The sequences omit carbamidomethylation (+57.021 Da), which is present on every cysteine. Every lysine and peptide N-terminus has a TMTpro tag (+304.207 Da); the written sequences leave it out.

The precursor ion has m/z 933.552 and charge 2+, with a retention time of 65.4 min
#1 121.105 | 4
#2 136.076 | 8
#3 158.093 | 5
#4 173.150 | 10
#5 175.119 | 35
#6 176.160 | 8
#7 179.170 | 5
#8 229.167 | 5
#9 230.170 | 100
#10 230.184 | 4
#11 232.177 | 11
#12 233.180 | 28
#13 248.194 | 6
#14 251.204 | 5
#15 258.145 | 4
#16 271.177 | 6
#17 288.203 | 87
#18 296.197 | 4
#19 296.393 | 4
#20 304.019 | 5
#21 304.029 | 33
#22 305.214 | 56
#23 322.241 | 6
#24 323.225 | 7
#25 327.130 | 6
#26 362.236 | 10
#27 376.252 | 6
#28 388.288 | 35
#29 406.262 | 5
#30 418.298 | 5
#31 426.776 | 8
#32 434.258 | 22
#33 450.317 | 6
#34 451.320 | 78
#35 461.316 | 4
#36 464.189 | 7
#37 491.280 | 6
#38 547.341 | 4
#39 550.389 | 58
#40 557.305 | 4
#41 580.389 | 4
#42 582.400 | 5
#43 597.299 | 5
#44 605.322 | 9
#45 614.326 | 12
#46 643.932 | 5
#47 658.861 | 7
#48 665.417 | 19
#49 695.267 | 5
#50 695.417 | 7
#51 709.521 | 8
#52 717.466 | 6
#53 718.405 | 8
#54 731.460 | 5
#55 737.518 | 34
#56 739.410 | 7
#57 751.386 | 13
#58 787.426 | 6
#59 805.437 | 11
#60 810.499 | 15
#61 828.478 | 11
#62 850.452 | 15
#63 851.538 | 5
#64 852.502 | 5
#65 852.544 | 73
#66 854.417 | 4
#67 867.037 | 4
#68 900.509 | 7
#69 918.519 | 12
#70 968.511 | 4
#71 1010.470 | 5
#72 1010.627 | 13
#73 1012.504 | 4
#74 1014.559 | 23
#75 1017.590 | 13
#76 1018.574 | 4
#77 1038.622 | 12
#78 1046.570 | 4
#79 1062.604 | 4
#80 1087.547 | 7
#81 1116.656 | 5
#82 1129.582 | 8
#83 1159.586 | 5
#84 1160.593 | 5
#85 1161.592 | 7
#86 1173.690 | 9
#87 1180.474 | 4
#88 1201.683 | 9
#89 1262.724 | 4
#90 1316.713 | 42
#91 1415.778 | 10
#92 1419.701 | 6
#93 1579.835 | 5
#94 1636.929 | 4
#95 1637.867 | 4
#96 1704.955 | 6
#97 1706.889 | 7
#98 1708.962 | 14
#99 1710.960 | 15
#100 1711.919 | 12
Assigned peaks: y1 451.320; y2 550.389; y3 665.417; y4 828.478; y5 1014.559; y6 1129.582; b1 737.518; b2 852.544; b3 1038.622; b4 1201.683; b5 1316.713; b5²⁺ 658.861; b6 1415.778; a1 709.521; a3 1010.627; a4 1173.690; immonium Y 136.076; cleaved tag 305.214
Peptide: KDWYDVK, confident, 99%
Elemental formula: C69[13C]21H139N13[15N]6O22
Monoisotopic mass: 1865.0869 Da
Bonds covered: 6 of 6
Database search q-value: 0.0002
Observed mass: 1865.089 Da
Probable co-eluting peptide: GENLSLVVHGPGDIR/2 at m/z 934.02, with y1 175.119; y2 288.203; b2 491.280; y5 557.305; b3 605.322; y6 614.326; b4 718.405; y7 751.386; b5 805.437; y8 850.452; b6 918.519; b7 1017.590; y10 1062.604; b8 1116.656; y12 1262.724; b13 1579.835

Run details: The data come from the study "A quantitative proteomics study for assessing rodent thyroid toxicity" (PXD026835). Material from Rattus norvegicus was analysed. Conditions of this sample: strain: Wistar (RjHan:WI), male; material: liver; fraction: 1. Digest: trypsin. The spectra come from Q Exactive HF, and fragmentation was by HCD.